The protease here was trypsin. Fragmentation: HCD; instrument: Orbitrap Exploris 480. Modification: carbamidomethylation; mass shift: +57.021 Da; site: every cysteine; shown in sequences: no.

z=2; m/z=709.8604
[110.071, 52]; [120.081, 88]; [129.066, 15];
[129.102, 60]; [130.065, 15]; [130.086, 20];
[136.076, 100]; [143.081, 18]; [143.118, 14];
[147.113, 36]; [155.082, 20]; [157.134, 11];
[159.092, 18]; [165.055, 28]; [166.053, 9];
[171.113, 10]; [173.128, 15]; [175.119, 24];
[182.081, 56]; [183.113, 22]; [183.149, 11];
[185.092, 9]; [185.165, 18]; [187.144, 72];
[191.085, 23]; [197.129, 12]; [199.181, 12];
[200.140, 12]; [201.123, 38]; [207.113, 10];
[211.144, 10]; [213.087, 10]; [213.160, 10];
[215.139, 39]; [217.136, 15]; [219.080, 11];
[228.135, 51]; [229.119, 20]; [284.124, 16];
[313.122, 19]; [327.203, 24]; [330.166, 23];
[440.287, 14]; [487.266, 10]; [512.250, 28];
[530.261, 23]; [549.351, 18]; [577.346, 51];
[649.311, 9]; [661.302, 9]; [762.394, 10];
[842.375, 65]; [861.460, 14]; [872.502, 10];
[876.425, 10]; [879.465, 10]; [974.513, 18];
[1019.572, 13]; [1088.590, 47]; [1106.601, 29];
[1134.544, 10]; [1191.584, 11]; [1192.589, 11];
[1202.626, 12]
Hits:
#1 GAVVIHPPTFSMY, probability 99%
Modifications: none | Error: -0.1 ppm | Share of listed intensity explained: 53% | Residues the ladder does not order: G1-A2, P7-T9
Marked peaks:
  110.071 immonium H
  120.081 immonium F
  129.066 b2+
  136.076 immonium Y
  143.118 int. AV-CO
  171.113 int. AV
  182.081 y1+
  185.165 int. VI-CO
  191.085 int. SM-CO
  200.140 a3+
  213.160 int. VI
  219.080 int. SM
  228.135 b3+
  313.122 y2+
  327.203 b4+
  440.287 b5+
  530.261 int. PPTFS
  549.351 a6+
  577.346 b6+
  661.302 int. PPTFSM
  842.375 y7+
  872.502 b9+
  1019.572 b10+
  1088.590 b11-H2O+
  1106.601 b11+
  1191.584 y10+
  1192.589 y10+ iso1